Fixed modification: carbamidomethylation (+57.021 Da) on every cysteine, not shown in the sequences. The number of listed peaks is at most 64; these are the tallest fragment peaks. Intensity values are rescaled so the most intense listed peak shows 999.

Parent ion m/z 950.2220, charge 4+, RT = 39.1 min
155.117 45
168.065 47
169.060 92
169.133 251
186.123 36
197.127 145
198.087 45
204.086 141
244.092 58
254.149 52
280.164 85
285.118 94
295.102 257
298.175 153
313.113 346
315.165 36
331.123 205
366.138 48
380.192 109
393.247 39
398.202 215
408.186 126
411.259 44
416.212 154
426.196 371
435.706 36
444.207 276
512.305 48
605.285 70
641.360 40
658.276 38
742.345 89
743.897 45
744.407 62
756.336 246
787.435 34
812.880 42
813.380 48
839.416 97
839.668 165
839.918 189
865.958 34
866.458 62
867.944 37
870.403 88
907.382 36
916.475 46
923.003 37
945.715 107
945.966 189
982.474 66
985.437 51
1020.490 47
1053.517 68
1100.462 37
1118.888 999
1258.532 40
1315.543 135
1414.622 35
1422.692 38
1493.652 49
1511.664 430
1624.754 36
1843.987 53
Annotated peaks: 605.285 [y5] | 742.345 [y6] | 813.380 [y7] | 870.403 [y8] | 435.706 [y8++] | 985.437 [y9] | 1100.462 [y10] | 1258.532 [y12] | 1315.543 [y13] | 658.276 [y13++] | 1414.622 [y14] | 1511.664 [y15] | 756.336 [y15++] | 1624.754 [y16] | 812.880 [y16++] | 1053.517 [y30+++] | 1118.888 [y32+++] | 244.092 [b3] | 331.123 [b4] | 444.207 [b5] | 1493.652 [y15-H2O] | 169.060 [b2-H2O] | 313.113 [b4-H2O] | 426.196 [b5-H2O] | 416.212 [a5] | 945.715 [precursor-H2O++++] | 945.966 [precursor-NH3++++] | 169.133 [int. PV-CO] | 186.123 [int. GK] | 197.127 [int. PV] | 254.149 [int. PVG] | 280.164 [int. SIP-H2O] | 298.175 [int. SIP] | 315.165 [int. GGSI] | 411.259 [int. IPVT] | 512.305 [int. PVTLT]
First choice: EGGSIPVTLTFQEATGKNVMLLPVGSADDGAHSQNEK
Reliability: highly likely
Error: +0.3 ppm; Cleavages seen: 15 of 36; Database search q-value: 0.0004; Residues whose order the peaks leave open: E1-G3, P6-V7, T8-L21, S26-A27, S33-K37

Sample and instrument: The protease used was trypsin. Precursors were fragmented using HCD.